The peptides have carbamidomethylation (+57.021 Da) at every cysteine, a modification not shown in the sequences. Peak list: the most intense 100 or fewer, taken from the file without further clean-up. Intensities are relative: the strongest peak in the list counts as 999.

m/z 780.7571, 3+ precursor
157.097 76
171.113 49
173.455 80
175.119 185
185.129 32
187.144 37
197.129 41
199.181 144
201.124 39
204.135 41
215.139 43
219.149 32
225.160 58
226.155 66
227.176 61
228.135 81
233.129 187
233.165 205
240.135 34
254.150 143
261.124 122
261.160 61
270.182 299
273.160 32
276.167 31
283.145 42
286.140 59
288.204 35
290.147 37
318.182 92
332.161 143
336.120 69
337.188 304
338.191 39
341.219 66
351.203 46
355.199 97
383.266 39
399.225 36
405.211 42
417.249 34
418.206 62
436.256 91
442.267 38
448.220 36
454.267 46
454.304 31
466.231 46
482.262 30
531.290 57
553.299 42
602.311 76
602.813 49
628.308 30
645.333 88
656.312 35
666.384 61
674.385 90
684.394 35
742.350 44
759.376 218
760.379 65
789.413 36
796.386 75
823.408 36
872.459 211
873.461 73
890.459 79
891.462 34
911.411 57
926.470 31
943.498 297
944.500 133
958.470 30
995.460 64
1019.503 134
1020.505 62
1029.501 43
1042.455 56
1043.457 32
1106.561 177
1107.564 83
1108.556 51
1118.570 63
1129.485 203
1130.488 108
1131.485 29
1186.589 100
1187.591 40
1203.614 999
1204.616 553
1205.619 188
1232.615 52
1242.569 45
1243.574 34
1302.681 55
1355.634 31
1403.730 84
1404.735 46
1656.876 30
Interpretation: GVLIATEPGVTVPYALNNLQDR (near certain)
PTMs: none
Molecular formula: C104H170N28O33
Share of listed intensity explained: 63%
Bond coverage: 17 of 21
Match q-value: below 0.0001
Protein: Large ribosomal subunit assembly factor BipA (typA, D5RAP1)
Observed mass: 2339.249 Da
Peaks accounted for: 175.119 = y1 | 290.147 = y2 | 418.206 = y3 | 531.290 = y4 | 645.333 = y5 | 759.376 = y6 | 872.459 = y7 | 943.498 = y8 | 1106.561 = y9 | 1203.614 = y10 | 602.311 = y10^2 | 1302.681 = y11 | 1403.730 = y12 | 1656.876 = y15 | 157.097 = b2 | 270.182 = b3 | 383.266 = b4 | 454.304 = b5 | 684.394 = b7 | 628.308 = y5-NH3 | 742.350 = y6-NH3 | 926.470 = y8-NH3 | 1186.589 = y10-NH3 | 666.384 = b7-H2O | 185.129 = int(IA) | 197.129 = int(VP) | 199.181 = int(LI-CO) | 201.124 = int(VT) | 227.176 = int(LI) | 228.135 = int(LN) | 233.129 = int(PY-CO) | 254.150 = int(PGV) | 261.124 = int(PY) | 332.161 = int(PYA) | 355.199 = int(PGVT) | 454.267 = int(PGVTV) | 602.813 = y10^2 13C | 760.379 = y6 13C | 873.461 = y7 13C | 944.500 = y8 13C | 1107.564 = y9 13C | 1187.591 = y10-NH3 13C | 1204.616 = y10 13C | 1205.619 = y10 13C2 | 1404.735 = y12 13C

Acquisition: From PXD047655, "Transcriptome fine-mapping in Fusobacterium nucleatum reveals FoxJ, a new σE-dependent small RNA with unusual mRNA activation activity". Derived from Fusobacterium nucleatum subsp. nucleatum ATCC 23726. Sample conditions: strain: ATCC 23726; material: cells; genome: NZ_CP028109.1. Proteins were proteolysed with trypsin. Mass spectrometer Orbitrap Fusion, fragmentation HCD.